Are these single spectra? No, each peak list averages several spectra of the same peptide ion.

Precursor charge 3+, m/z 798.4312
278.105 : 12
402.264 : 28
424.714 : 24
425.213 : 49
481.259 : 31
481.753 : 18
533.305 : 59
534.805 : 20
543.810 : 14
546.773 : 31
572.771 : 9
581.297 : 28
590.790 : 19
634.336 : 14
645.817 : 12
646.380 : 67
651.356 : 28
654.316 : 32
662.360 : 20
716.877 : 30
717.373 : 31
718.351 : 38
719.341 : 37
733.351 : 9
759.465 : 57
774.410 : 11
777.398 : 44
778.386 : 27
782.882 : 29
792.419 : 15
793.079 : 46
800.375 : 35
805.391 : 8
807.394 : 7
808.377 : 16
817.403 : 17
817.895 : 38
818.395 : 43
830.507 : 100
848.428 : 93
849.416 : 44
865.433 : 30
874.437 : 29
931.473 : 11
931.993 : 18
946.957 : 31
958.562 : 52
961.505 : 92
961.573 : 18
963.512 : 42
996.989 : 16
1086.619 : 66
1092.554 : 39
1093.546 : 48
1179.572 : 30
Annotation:
830.507 → y8
848.428 → b8
961.505 → b9
646.380 → y6
1086.619 → y10
533.305 → y5
759.465 → y7
958.562 → y9
1093.546 → b10+i
777.398 → b7
818.395 → b15(2+)+i
1092.554 → b10
718.351 → b13(2+)
817.895 → b15(2+)
654.316 → b12(2+)
717.373 → y13(2+)+i
481.259 → b9(2+)
546.773 → b10(2+)
1179.572 → b11
865.433 → b16-H2O(2+)
716.877 → y13(2+)
874.437 → b16(2+)
402.264 → y4
581.297 → b11-H2O(2+)
651.356 → y12(2+)
424.714 → b8(2+)
481.753 → b9(2+)+i
792.419 → precursor-H2O(3+)
543.810 → y10(2+)
645.817 → b12-NH3(2+)
Peptide: AAHQQQLALMSQQQALLMAALK (99%)
Calculated mass: 2392.2719 Da | Explained intensity: 69%

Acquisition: Species sampled: Zea mays. These are CID spectra.